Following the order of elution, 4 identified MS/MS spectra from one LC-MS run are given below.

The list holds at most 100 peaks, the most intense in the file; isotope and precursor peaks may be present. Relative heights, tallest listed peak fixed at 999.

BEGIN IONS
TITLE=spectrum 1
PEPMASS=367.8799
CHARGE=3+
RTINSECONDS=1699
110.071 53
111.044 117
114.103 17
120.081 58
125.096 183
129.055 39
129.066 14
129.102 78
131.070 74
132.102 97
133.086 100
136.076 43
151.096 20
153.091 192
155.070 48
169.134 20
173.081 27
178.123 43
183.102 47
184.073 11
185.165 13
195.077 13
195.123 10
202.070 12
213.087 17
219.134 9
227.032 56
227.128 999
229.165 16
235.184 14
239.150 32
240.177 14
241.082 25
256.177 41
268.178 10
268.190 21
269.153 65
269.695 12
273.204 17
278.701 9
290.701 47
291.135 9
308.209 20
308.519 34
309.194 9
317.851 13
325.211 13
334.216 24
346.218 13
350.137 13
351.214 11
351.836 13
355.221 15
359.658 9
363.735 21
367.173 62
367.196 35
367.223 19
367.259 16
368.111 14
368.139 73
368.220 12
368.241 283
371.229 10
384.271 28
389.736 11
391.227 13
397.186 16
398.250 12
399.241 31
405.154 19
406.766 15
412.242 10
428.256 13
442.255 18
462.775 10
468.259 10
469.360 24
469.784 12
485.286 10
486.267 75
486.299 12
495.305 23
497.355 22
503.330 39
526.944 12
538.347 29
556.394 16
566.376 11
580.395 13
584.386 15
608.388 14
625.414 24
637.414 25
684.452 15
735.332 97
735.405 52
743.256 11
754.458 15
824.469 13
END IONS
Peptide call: VRKIQEESL [very likely]
Modifications: none; Intensity explained: 9%; Measured neutral mass: 1100.618 Da
Peak labels: 120.08 b2-NH3²⁺ | 132.10 y1 | 219.13 y2 | 239.15 b2-NH3 | 240.18 b4-H2O²⁺ | 256.18 b2 | 384.27 b3 | 442.26 b7²⁺ | 469.36 a4 | 497.36 b4 | 608.39 b5-NH3 | 625.41 b5 | 754.46 b6

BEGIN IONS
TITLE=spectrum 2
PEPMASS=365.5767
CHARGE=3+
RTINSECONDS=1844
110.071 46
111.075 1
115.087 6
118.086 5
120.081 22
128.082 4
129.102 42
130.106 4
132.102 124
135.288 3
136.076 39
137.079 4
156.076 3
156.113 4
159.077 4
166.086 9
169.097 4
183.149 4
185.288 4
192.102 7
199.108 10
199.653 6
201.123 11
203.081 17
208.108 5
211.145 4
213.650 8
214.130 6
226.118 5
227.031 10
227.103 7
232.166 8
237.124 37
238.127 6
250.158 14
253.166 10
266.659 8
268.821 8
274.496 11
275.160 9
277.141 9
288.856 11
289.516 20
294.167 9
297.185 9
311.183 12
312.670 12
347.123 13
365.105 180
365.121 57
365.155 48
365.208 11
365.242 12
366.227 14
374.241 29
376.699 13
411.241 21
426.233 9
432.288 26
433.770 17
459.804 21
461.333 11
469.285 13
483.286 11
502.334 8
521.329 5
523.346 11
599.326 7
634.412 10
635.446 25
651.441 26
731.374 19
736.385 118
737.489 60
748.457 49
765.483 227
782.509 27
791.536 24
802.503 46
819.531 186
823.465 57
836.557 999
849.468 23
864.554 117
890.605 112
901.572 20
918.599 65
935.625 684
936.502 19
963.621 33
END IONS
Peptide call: IRRPKNVVL [near certain]
Modifications: none; Intensity explained: 58%; Source protein: FERM, ARHGEF and pleckstrin domain-containing protein 2 (FARP2, O94887); Measured neutral mass: 1093.708 Da
Peak labels: 132.10 y1 | 213.65 b3²⁺ | 253.17 b2-NH3 | 374.24 b6-H2O²⁺ | 523.35 b4 | 634.41 b5-NH3 | 651.44 b5 | 737.49 a6 | 748.46 b6-NH3 | 765.48 b6 | 836.56 a7 | 864.55 b7 | 935.63 a8 | 963.62 b8

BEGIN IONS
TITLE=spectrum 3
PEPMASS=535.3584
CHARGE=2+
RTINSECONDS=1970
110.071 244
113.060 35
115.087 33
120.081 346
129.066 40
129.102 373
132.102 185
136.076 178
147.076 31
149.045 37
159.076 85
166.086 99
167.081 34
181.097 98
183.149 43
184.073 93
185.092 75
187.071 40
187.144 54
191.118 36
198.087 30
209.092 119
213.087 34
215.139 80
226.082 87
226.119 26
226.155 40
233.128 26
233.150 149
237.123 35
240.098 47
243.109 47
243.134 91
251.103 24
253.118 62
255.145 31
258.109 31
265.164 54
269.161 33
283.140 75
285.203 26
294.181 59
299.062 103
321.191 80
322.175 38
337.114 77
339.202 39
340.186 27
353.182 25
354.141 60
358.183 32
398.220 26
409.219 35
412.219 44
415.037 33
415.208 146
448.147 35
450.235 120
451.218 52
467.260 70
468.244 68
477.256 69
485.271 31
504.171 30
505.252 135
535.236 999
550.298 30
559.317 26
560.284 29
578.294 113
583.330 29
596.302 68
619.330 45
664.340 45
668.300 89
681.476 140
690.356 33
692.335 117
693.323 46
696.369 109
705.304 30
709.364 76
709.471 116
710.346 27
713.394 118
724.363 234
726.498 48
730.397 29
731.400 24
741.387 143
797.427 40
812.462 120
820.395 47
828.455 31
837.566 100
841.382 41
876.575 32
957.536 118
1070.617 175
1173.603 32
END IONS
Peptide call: KRITPLKTL [very likely]
Modifications: none; Intensity explained: 10%; Source protein: Homeodomain-interacting protein kinase 1 (HIPK1, Q86Z02); Measured neutral mass: 1068.702 Da
Peak labels: 132.10 y1 | 215.14 y2-H2O | 233.15 y2 | 285.20 b2 | 681.48 a6 | 709.47 b6 | 837.57 b7

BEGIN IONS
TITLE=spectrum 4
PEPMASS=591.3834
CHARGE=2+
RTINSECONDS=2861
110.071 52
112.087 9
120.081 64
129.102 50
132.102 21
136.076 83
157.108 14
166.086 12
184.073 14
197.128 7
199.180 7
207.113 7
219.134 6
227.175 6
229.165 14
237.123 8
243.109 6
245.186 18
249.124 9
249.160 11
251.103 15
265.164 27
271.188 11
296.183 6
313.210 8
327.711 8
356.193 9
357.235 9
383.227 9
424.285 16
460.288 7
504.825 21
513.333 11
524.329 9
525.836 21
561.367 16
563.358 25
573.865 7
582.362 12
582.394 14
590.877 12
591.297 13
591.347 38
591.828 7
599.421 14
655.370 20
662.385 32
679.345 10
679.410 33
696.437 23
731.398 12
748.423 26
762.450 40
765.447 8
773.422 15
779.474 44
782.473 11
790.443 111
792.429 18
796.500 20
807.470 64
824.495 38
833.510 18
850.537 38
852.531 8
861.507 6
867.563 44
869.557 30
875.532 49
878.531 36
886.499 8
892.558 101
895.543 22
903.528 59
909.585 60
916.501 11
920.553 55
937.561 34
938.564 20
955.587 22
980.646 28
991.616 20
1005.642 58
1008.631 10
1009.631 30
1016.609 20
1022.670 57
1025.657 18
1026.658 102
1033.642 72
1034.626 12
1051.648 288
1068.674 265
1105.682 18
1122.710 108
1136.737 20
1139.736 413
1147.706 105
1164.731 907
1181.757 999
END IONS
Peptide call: RRRLNQLLL [very likely]
Modifications: none; Intensity explained: 27%; Source protein: Anaphase-promoting complex subunit 5 (ANAPC5, Q9UJX4); Measured neutral mass: 1180.752 Da
Peak labels: 112.09 immonium R-NH3 | 132.10 y1 | 227.18 y2-H2O | 245.19 y2 | 296.18 b2-NH3 | 313.21 b2 | 460.29 b7-H2O²⁺ | 513.33 y8²⁺ | 525.84 b8²⁺ | 582.39 b4 | 679.41 b5-NH3 | 696.44 b5 | 796.50 a6 | 807.47 b6-NH3 | 824.50 b6 | 852.53 y7-NH3 | 869.56 y7 | 920.55 b7-NH3 | 1008.63 y8-NH3 | 1025.66 y8 | 1033.64 b8-NH3 | 1181.76 prec

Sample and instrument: Sample: Homo sapiens. Conditions of this sample: material: lung tumor tissue; clinical group: non-small cell lung carcinoma; extract: MHC class I immunoprecipitation (W6/32), eluted peptides. No digest: the peptides were measured without adding a protease. Acquired on orbitrap.